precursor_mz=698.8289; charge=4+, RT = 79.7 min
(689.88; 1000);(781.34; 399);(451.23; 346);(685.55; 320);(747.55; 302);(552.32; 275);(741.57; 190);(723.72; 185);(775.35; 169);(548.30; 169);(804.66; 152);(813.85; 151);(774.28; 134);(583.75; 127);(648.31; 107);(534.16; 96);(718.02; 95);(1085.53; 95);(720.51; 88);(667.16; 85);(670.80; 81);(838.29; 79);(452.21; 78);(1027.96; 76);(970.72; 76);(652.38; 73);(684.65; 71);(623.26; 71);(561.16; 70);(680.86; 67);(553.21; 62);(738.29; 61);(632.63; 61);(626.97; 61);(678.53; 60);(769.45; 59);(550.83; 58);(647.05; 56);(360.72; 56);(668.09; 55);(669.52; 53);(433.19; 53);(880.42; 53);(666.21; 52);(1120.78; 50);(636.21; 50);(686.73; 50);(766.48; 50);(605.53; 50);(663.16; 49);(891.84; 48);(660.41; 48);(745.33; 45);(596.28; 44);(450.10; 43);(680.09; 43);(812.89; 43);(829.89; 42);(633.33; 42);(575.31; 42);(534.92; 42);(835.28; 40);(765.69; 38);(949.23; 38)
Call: (tmtpro)-QYANDNGVDGEWTYDDATK(tmtpro) plus a sodium ion in place of a proton (+21.982 Da), site not determined - strong
From protein: Immunoglobulin G-binding protein G (spg, P06654); Residues: 258-276; Organism: Streptococcus sp.
Annotation:
781.34 → b4
451.23 → y1
552.32 → y2
813.85 → y11(2+)
583.75 → b8(2+)
534.16 → y2-H2O or b7(2+)
1085.53 → b16(2+)
667.16 → b3
452.21 → y1 isotope
623.26 → y3
553.21 → y2 isotope
738.29 → y4
433.19 → b1
891.84 → y13(2+)
596.28 → b2

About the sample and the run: Material from Mus musculus was analysed. Recorded for this sample: strain: E14 embryonic stem cells, DPY30-mAID; material: cells; extract: immunoprecipitate; mixed conditions: vehicle (DMSO) 0 h and auxin 8 h; anti-RNA polymerase II and IgG control pull-downs. enzyme=trypsin. MS/MS on Orbitrap Fusion Lumos, fragmentation by CID. The fragment scans are low resolution (about ±0.5 m/z).